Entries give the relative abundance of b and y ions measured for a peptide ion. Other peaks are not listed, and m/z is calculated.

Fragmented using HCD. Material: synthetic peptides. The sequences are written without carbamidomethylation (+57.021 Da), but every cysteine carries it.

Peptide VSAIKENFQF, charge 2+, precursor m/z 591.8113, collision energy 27
166.0863: 100 y1 | 187.1077: 70 b2 | 258.1448: 16 b3 | 294.1448: 25 y2 | 371.2289: 16 b4
441.2133: 6 y3 | 445.2425: 20 b8++ | 509.2718: 18 b9++ | 628.3665: 9 b6 | 742.4094: 34 b7
812.3937: 40 y6 | 889.4778: 83 b8 | 925.4778: 30 y7 | 996.5149: 63 y8 | 1017.5364: 28 b9
1083.5470: 50 y9

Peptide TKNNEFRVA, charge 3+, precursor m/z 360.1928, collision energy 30
189.1234: 7 y2 | 230.1499: 12 b2 | 311.1714: 4 y5++ | 344.1928: 14 b3 | 345.2245: 67 y3
445.7276: 4 b7++ | 458.2358: 8 b4 | 489.2618: 9 y8++ | 492.2929: 100 y4 | 621.3355: 15 y5
735.3784: 4 y6 | 849.4213: 7 y7

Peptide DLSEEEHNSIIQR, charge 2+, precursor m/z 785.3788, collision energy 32
175.1190: 30 y1 | 229.1183: 44 b2 | 303.1775: 30 y2 | 316.1503: 15 b3 | 416.2616: 40 y3
434.2434: 38 y7++ | 445.1929: 6 b4 | 529.3456: 15 y4 | 563.2860: 24 y9++ | 574.2355: 13 b5
616.3777: 49 y5 | 627.8073: 21 y10++ | 671.3233: 100 y11++ | 703.2781: 7 b6 | 727.8654: 32 y12++
730.4206: 97 y6 | 840.3370: 15 b7 | 867.4796: 98 y7 | 954.3799: 10 b8 | 996.5221: 54 y8
1041.4120: 12 b9 | 1125.5647: 47 y9 | 1154.4960: 10 b10 | 1254.6073: 20 y10 | 1267.5801: 9 b11
1341.6393: 48 y11

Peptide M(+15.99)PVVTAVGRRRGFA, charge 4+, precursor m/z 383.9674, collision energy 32
330.5299: 23 y9+++ | 364.2125: 88 y10+++ | 397.2353: 28 y11+++ | 410.2385: 9 y7++ | 430.2581: 22 y12+++
459.7727: 18 y8++ | 462.6090: 22 y13+++ | 495.2912: 22 y9++ | 545.8151: 75 y10++ | 595.3492: 100 y11++
606.3470: 5 y5 | 644.8835: 45 y12++

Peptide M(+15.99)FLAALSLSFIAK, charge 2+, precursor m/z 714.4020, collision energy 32
147.1128: 18 y1 | 218.1499: 20 y2 | 295.1111: 79 b2 | 331.2340: 14 y3 | 408.1952: 100 b3
478.3024: 14 y4 | 479.2323: 14 b4 | 550.2694: 9 b5 | 565.3344: 25 y5 | 663.3535: 3 b6
678.4185: 17 y6 | 750.3855: 3 b7 | 765.4505: 45 y7 | 878.5346: 38 y8 | 949.5717: 44 y9
1020.6088: 72 y10 | 1133.6929: 34 y11 | 1280.7612: 5 y12

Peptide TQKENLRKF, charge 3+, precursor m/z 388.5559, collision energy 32
166.0863: 26 y1 | 230.1135: 16 b2 | 282.1868: 3 y4++ | 294.1812: 13 y2 | 339.2083: 6 y5++
358.2085: 2 b3 | 403.7296: 10 y6++ | 450.2823: 35 y3 | 467.7771: 53 y7++ | 487.2511: 2 b4
499.7907: 6 b8++ | 531.8063: 5 y8++ | 563.3664: 31 y4 | 677.4093: 67 y5 | 806.4519: 100 y6
934.5469: 3 y7

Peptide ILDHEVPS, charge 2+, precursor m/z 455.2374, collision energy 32
203.1026: 100 y2 | 227.1754: 2 b2 | 304.6556: 3 b5++ | 342.2024: 2 b3 | 479.2613: 16 b4
608.3038: 63 b5 | 707.3723: 32 b6

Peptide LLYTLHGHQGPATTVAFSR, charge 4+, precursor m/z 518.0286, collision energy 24
175.1190: 3 y1 | 205.1133: 2 y3++ | 227.1754: 16 b2 | 240.6319: 8 y4++ | 262.1510: 11 y2
290.1661: 6 y5++ | 340.6899: 2 y6++ | 390.2387: 1 b3 | 409.2194: 47 y3 | 430.2314: 2 b12+++
463.9140: 2 b13+++ | 468.2585: 1 b8++ | 480.2565: 100 y4 | 489.2480: 1 y14+++ | 560.6252: 1 y16+++
560.7985: 3 b10++ | 579.3250: 24 y5 | 614.9797: 14 y17+++ | 644.8435: 13 b12++ | 652.6744: 4 y18+++
680.3726: 6 y6 | 695.3673: 10 b13++ | 741.4294: 2 b6 | 745.8912: 24 b14++ | 781.4203: 3 y7
795.4254: 6 b15++ | 830.9439: 3 b16++ | 935.5098: 2 b8 | 1063.5684: 1 b9

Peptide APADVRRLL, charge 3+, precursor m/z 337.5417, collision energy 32
132.1019: 3 y1 | 169.0972: 8 b2 | 279.1977: 1 y4++ | 328.7319: 100 y5++ | 386.2454: 6 y6++
401.2871: 4 y3 | 421.7640: 36 y7++ | 470.2903: 25 y8++